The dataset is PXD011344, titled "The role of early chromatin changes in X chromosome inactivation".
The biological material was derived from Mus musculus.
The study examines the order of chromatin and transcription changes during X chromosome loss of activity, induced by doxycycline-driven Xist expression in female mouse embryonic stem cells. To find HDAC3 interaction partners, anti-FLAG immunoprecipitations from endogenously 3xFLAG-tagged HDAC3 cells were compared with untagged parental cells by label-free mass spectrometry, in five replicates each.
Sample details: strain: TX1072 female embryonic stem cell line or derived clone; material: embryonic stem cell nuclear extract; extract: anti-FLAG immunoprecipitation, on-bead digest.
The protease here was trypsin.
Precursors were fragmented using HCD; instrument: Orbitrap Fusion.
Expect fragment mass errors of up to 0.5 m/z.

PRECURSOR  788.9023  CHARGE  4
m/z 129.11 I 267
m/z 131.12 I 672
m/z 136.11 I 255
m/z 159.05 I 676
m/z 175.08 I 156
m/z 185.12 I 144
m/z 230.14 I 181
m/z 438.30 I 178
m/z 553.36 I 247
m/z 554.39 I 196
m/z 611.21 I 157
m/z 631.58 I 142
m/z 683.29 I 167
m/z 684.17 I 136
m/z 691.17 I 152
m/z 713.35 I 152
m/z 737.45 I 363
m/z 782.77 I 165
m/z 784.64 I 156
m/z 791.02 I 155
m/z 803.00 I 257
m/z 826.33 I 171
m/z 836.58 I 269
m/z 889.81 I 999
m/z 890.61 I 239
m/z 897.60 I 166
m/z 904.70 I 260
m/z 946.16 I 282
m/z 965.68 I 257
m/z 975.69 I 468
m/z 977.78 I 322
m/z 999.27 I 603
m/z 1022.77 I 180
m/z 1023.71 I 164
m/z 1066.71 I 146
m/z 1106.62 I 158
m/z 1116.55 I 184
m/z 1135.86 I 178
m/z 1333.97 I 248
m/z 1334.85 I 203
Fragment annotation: 129.11: y1-H2O+; 131.12: a2+; 136.11: imm Y; 159.05: b2+; 230.14: b3+; 438.30: y3+; 553.36: y4+; 737.45: y6+; 784.64: parent-H2O++++; 803.00: y21+++; 836.58: y7+; 889.81: y23+++; 946.16: y25+++; 965.68: y8+; 977.78: y17++; 999.27: y27+++; 1022.77: y28+++; 1116.55: y9+; 1333.97: y23++
Match: SAASGIPYHSEVPVSLKEAIC[+47.9847]EVALDYKK, probability 0.35